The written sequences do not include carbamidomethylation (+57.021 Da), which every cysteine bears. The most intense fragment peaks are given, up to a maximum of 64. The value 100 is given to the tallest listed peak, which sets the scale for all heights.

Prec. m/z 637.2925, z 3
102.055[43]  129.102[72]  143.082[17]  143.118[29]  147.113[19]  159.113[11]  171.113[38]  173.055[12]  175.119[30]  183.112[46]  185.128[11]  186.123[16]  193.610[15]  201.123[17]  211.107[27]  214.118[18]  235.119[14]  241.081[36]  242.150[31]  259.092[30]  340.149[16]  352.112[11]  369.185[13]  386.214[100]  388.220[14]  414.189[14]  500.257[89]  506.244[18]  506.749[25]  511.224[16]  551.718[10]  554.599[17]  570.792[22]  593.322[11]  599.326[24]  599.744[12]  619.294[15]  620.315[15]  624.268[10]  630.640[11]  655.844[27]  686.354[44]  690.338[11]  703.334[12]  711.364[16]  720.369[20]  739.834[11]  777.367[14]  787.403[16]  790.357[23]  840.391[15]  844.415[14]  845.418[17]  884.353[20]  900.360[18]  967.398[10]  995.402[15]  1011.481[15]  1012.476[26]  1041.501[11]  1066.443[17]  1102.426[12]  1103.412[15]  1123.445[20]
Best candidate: GDLEAAHGEDAGTSVNPGGR
Probability: 0.90
Elemental formula: C76H120N26O32
Calculated monoisotopic mass: 1908.8562 Da
Measured neutral mass: 1908.856 Da
Order taken from the database: G1-D2, L3-D10, P17-G19
Explained peaks:
175.119 y1
386.214 y4
193.610 y4++
500.257 y5
599.326 y6
686.354 y7
787.403 y8
844.415 y9
173.055 b2
995.402 b10
1066.443 b11
369.185 y4-NH3
1012.476 y11-H2O
739.834 y16-NH3++
102.055 immonium E

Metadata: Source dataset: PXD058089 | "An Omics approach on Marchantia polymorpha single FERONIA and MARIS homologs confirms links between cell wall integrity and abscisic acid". Species of origin: Marchantia polymorpha. Conditions of this sample: run type: fraction series; material: thallus with rhizoids; pooled conditions: Tak-1, Tak-2, Mpfer-1, Mpmri-1; extract: strong cation exchange fractionation; fraction: SCX fraction 5. Protein cleavage by trypsin. How were the spectra acquired? On Q Exactive Plus, using HCD.